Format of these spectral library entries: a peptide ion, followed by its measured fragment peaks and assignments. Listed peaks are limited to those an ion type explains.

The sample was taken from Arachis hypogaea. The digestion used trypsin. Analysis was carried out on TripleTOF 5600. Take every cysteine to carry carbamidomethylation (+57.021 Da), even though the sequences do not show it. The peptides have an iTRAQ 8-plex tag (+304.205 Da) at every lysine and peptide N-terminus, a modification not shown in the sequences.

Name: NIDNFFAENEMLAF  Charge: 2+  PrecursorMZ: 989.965
| 532.330 | 114 | = b2
| 610.281 | 165 | = y5
| 761.399 | 261 | = b4
| 908.470 | 114 | = b5
| 1037.522 | 130 | = b6-H2O
| 1109.542 | 178 | = b7-NH3
| 1126.573 | 343 | = b7
| 1498.692 | 999 | = b10
Certainty: 99%

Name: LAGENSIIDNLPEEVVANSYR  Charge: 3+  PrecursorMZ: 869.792
| 136.075 | 186 | = Y immonium
| 175.120 | 269 | = y1
| 343.157 | 119 | = internal IDN
| 418.289 | 295 | = b1
| 455.213 | 194 | = internal PEEV
| 489.332 | 292 | = b2
| 539.252 | 118 | = y4
| 546.351 | 91 | = b3
| 610.287 | 154 | = y5
| 675.392 | 142 | = b4
| 709.372 | 194 | = y6
| 789.435 | 134 | = b5
| 808.416 | 142 | = y7
| 858.458 | 426 | = b6-H2O
| 876.471 | 214 | = b6
| 937.481 | 158 | = y8
| 989.560 | 119 | = b7
| 1102.654 | 92 | = b8
| 1163.558 | 999 | = y10
| 1217.687 | 83 | = b9
| 1331.712 | 162 | = b10
Certainty: 99%

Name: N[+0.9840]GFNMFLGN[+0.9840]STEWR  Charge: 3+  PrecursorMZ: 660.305
| 175.117 | 393 | = y1
| 305.209 | 212 | = tag ion
| 420.231 | 293 | = b1
| 591.294 | 236 | = y4
| 596.329 | 169 | = a3
| 624.318 | 222 | = b3
| 678.295 | 165 | = y11++
| 678.312 | 251 | = y5
| 738.366 | 999 | = b4
| 793.345 | 243 | = y6
| 841.407 | 181 | = a5
| 850.377 | 245 | = y7
| 869.403 | 410 | = b5
| 963.458 | 165 | = y8
| 1016.500 | 164 | = b6
Certainty: 98%

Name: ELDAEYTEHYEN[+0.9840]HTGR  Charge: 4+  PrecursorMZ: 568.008
| 102.057 | 111 | = E immonium
| 110.072 | 597 | = H immonium
| 136.078 | 516 | = Y immonium
| 159.076 | 111 | = internal TG
| 187.073 | 88 | = internal DA
| 221.103 | 126 | = internal HT-H2O
| 229.118 | 88 | = internal LD
| 239.116 | 103 | = internal HT
| 265.121 | 157 | = internal YT
| 333.187 | 110 | = y3
| 406.253 | 147 | = a1
| 434.258 | 999 | = b1
| 453.228 | 116 | = y4-NH3
| 470.251 | 752 | = y4
| 519.340 | 95 | = a2
| 547.347 | 107 | = b2
| 585.265 | 169 | = y5
| 644.346 | 87 | = b3-H2O
| 662.368 | 421 | = b3
| 714.309 | 126 | = y6
| 733.398 | 95 | = b4
| 877.388 | 169 | = y7
Certainty: 99%